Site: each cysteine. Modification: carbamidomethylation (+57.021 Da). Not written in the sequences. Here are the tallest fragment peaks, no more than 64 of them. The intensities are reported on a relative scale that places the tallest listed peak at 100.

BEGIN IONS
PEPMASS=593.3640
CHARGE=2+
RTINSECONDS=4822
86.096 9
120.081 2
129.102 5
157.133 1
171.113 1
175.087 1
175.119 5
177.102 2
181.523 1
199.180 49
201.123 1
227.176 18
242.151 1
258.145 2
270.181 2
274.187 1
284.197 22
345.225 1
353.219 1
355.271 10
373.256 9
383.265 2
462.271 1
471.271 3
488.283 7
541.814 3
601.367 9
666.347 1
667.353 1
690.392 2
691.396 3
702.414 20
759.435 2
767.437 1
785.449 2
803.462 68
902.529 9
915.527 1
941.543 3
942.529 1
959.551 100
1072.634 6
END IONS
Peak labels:
ion	m/z
y1 +R	175.119
y2 +V	274.187
y3 +V	373.256
y4 +D	488.283
y5 +L	601.367
y6 +T	702.414
y7 +T	803.462
y8 +V	902.529
y9 +G	959.551
y10 +L	1072.634
b2 +LL	227.176
b3 +G	284.197
b4 +V	383.265
y7-H2O	785.449
y9-H2O	941.543
y9-NH3	942.529
y9-H2O^2	471.271
a2	199.180
a4	355.271
internal LG	171.113
internal VT	201.123
internal GVT	258.145
internal LGV	270.181
L/I immonium	86.096
Candidate: LLGVTTLDVVR
Confidence: 0.99
Not ruled out: -
Elemental formula: C53H96N14O16; Theoretical neutral mass: 1184.7129 Da; Error: +0.5 ppm; Backbone bonds with an ion: 10 of 10; Order taken from the database: none

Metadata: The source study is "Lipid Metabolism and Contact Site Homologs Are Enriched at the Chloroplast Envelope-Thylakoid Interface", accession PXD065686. The sample derives from Lathyrus oleraceus. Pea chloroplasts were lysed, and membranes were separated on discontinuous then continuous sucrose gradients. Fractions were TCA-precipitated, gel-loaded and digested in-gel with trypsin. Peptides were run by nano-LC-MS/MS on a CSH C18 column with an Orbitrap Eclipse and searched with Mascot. Sample details: material: chloroplast membrane fraction; extract: sucrose gradient membrane fraction, in-gel tryptic digest. The protease here was trypsin. Instrument | Orbitrap Eclipse.